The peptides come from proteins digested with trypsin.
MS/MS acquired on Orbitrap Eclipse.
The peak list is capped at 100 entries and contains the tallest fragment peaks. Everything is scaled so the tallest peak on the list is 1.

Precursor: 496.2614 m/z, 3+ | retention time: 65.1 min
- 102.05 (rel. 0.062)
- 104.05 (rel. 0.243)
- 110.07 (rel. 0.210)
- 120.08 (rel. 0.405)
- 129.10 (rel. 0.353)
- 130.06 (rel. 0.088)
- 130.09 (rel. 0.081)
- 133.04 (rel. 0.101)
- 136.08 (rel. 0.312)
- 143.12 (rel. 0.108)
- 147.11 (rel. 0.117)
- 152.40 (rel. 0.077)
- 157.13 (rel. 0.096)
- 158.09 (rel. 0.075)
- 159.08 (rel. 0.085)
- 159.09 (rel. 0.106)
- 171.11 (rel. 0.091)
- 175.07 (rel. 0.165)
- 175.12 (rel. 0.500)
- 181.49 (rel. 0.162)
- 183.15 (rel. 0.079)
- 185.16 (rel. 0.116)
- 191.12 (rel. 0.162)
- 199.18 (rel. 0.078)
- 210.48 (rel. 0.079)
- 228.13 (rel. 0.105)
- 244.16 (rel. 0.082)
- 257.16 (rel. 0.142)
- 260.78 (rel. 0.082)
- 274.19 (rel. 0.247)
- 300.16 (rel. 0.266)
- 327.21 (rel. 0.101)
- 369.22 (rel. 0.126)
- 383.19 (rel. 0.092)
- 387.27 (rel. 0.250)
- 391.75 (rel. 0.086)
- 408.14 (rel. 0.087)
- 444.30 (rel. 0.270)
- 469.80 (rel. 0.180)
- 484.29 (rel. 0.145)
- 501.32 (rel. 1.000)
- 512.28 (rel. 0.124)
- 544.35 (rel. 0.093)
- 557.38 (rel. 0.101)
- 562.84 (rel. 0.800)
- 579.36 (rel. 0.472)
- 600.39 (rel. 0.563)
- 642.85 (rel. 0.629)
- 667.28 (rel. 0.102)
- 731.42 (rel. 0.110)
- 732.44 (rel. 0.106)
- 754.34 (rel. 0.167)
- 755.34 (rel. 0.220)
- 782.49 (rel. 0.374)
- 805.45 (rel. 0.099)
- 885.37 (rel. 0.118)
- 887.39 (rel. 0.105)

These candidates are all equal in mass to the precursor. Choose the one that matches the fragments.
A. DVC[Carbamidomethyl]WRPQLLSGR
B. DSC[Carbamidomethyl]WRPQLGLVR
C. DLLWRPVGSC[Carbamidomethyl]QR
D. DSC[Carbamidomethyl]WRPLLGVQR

DSC[Carbamidomethyl]WRPQLGLVR, labeled B.

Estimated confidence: probable
Identified fragments:
175.12,y1 +R
274.19,y2 +V
387.27,y3 +L
444.30,y4 +G
557.38,y5 +L
782.49,y7 +PQ
391.75,y7^2+
469.80,y8^2+ +R
562.84,y9^2+ +W
642.85,y10^2+ +C[Carbamidomethyl]
158.09,y1-17
257.16,y2-17
175.07,a2
133.04,immonium C(cam)
159.09,immonium W